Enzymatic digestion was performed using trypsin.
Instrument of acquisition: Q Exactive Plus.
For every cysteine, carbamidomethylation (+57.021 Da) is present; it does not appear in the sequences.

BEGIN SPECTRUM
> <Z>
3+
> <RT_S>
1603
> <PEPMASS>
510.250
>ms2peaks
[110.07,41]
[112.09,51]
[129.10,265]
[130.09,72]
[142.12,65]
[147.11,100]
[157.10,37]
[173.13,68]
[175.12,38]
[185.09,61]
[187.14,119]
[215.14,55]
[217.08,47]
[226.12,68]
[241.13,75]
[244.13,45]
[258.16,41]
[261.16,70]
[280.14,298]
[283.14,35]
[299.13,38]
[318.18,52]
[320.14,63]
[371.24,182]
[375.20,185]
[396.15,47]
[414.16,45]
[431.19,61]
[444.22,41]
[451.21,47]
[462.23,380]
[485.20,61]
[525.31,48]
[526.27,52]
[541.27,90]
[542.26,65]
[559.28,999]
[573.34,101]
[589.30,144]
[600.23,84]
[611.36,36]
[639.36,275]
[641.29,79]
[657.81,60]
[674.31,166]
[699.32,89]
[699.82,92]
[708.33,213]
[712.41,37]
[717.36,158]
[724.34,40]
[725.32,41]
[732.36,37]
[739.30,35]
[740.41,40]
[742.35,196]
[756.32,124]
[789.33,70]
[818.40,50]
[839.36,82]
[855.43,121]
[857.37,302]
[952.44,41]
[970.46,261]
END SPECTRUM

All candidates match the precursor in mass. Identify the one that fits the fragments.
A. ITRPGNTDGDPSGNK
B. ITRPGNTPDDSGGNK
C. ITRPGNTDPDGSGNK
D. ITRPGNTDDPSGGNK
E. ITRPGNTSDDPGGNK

Answer: D

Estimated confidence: secure
Peaks accounted for:
| m/z | ion |
|---|---|
| 559.28 | y6 |
| 462.23 | y5 |
| 280.14 | y6^2 |
| 639.36 | b6 |
| 129.10 | y1-H2O |
| 970.46 | b9 |
| 708.33 | y14^2 |
| 375.20 | y4 |
| 371.24 | b3 |
| 674.31 | y7 |
| 855.43 | b8 |
| 187.14 | a2 |
| 147.11 | y1 |
| 699.82 | y14-NH3^2 |
| 541.27 | y6-H2O |
| 699.32 | y14-H2O^2 |
| 600.23 | internal PGNTDD |
| 130.09 | y1-NH3 |
| 261.16 | y2 |
| 789.33 | y8 |
| 542.26 | y6-NH3 |
| 185.09 | internal PS |
| 485.20 | internal PGNTD |
| 657.81 | y13^2 |
| 215.14 | b2 |
| 318.18 | y3 |
| 112.09 | imm. R-NH3 |
| 525.31 | b5 |
| 217.08 | internal TD |
| 244.13 | y2-NH3 |
| 444.22 | y5-H2O |
| 258.16 | internal TR |
| 740.41 | b7 |
| 299.13 | internal PSGG |
| 712.41 | a7 |
| 157.10 | internal PS-CO |
| 611.36 | a6 |